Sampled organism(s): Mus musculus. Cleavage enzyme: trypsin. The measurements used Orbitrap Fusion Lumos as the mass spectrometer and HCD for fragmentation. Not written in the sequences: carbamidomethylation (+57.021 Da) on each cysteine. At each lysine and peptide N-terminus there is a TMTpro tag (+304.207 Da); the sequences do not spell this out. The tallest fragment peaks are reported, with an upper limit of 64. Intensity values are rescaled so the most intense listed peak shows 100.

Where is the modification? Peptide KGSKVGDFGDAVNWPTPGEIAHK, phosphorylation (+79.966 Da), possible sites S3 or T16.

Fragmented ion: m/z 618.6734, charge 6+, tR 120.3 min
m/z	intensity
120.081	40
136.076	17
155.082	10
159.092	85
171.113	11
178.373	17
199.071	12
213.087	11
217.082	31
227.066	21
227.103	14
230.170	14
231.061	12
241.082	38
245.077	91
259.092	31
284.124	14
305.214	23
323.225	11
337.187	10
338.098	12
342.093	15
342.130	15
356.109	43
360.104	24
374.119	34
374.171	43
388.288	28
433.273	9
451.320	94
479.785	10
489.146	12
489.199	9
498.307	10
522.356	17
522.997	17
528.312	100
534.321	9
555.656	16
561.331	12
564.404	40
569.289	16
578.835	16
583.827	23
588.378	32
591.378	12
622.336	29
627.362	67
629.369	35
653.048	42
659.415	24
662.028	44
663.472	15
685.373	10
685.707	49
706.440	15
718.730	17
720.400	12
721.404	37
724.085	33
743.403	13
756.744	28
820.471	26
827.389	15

So it is S3: KGS[+79.9663]KVGDFGDAVNWPTPGEIAHK. y(9)^2 at 627.362, b(10)^3 at 662.028 and b(11)^3 at 685.707: consistent with S3, not with T16.

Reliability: 99%
Annotated peaks: imm(F) at 120.081, imm(W) at 159.092, internal PGE at 284.124, cleaved tag at 305.214, y(1) at 451.320, y(6)^2 at 479.785, b(5)^3 at 498.307, y(7)^2 at 528.312, b(7)^3 at 555.656, y(8)^2 at 578.835, y(2) at 588.378, y(9)^2 at 627.362, y(3) at 659.415, b(10)^3 at 662.028, b(11)^3 at 685.707, b(12)^3 at 718.730, y(10)^2 at 720.400, b(13)^3 at 756.744